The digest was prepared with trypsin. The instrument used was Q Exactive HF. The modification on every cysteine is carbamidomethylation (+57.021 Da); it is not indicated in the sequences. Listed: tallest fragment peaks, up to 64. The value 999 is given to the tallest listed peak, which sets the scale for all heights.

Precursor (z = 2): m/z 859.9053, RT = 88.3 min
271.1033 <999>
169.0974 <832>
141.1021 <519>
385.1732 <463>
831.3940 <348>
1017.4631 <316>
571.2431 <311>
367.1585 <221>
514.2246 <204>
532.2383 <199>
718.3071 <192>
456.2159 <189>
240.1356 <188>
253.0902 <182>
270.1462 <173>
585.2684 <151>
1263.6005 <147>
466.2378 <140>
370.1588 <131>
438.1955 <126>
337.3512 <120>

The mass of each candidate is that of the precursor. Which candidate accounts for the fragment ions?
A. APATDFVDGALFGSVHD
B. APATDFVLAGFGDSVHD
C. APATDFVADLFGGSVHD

C, that is, APATDFVADLFGGSVHD. Count the b and y ions that match: 7 for A, 6 for B and 10 for C.

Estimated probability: 0.99
What each peak is: a2 = 141.1021 | b2 = 169.0974 | b3 = 240.1356 | y2-H2O = 253.0902 | int. PAT = 270.1462 | y2 = 271.1033 | int. PATD = 385.1732 | b5-H2O = 438.1955 | b5 = 456.2159 | y5 = 514.2246 | int. PATDF = 532.2383 | y6 = 571.2431 | b6-H2O = 585.2684 | y7 = 718.3071 | y8 = 831.3940 | y10 = 1017.4631 | y12 = 1263.6005